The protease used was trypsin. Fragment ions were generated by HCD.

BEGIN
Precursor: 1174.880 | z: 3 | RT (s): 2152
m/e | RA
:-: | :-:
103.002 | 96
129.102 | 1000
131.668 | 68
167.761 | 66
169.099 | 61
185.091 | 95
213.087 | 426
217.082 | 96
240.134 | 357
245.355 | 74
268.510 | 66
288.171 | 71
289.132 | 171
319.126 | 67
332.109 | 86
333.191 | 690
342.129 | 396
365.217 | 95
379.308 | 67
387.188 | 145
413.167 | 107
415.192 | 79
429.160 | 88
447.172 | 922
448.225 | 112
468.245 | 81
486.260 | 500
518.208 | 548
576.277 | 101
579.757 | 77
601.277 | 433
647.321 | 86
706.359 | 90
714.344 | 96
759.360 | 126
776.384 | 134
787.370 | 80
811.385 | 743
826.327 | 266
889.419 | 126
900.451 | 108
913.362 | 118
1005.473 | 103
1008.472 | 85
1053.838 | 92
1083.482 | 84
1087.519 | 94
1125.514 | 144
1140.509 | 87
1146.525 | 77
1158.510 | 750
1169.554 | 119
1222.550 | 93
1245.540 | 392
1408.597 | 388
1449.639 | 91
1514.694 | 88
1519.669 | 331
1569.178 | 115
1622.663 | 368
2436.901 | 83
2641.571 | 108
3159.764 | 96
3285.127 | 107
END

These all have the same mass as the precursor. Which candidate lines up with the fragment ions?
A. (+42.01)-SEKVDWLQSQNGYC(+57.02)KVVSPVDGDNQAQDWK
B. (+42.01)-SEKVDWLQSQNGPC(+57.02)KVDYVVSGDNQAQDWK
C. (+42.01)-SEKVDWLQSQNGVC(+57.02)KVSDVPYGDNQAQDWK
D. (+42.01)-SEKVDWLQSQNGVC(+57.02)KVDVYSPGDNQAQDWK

Answer D: (+42.01)-SEKVDWLQSQNGVC(+57.02)KVDVYSPGDNQAQDWK. A count of matched b and y ions gives 12 for A, 12 for B, 13 for C and 18 for D.

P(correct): 0.98
Assigned peaks: 129.102 (y1-18); 185.091 (b3-18(2+)); 333.191 (y2); 387.188 (b3); 448.225 (y3); 468.245 (b4-18); 486.260 (b4); 576.277 (y4); 579.757 (y10(2+)); 601.277 (b5); 647.321 (y5); 759.360 (a6); 787.370 (b6); 889.419 (y7); 900.451 (b7); 1005.473 (y17(2+)); 1008.472 (b17(2+)); 1083.482 (y19(2+)); 1140.509 (y20(2+)); 1158.510 (y10); 1245.540 (y11); 1408.597 (y12)